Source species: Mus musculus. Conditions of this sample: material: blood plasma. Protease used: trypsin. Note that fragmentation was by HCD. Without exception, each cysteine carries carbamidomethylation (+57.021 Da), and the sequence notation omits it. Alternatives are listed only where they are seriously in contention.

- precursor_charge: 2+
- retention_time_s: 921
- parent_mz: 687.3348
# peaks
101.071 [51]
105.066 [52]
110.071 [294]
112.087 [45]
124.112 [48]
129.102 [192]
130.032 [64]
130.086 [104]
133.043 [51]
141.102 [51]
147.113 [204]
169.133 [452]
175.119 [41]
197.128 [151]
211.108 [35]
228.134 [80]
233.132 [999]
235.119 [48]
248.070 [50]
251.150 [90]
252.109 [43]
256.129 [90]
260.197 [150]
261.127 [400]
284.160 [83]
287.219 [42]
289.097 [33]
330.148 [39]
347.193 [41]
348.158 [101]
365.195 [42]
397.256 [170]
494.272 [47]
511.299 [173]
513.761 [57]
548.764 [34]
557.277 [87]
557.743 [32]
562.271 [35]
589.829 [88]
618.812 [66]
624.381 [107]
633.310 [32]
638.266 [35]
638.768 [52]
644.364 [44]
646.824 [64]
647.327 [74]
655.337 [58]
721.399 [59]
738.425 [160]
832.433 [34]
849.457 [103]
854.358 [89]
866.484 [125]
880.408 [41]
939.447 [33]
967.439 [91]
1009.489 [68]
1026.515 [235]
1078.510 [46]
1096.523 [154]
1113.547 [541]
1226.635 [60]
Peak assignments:
mz,ion
147.11,y1 +K
260.20,y2 +L
397.26,y3 +H
511.30,y4 +N
624.38,y5 +L
738.43,y6 +N
866.48,y7 +Q
1026.52,y8 +C
513.76,y8^2
1113.55,y9 +S
557.28,y9^2
1226.64,y10 +L
261.13,b2 +M[+15.9949]L
348.16,b3 +S
557.74,b9^2
129.10,y1-H2O
130.09,y1-NH3
494.27,y4-NH3
721.40,y6-NH3
849.46,y7-NH3
1009.49,y8-NH3
1096.52,y9-NH3
548.76,y9-NH3^2
197.13,b2-CH4SO
284.16,b3-CH4SO
330.15,b3-H2O
233.13,a2
655.34,precursor-CH4SO^2
228.13,internal-NL
248.07,internal-SC
251.15,internal-HL
252.11,internal-NH
289.10,internal-CQ
365.20,internal-LNH
101.07,Imm-Q
110.07,Imm-H
133.04,Imm-C(cam)
Candidate: M[+15.9949]LSCQNLNHLK
Confidence: 99%
Competing matches: -
Error: -3.0 ppm
Explained intensity: 75%
Cleavages seen: 10 of 10
Precursor neutral mass: 1372.655 Da
Specificity: one end was not made by the enzyme
Order taken from the database: none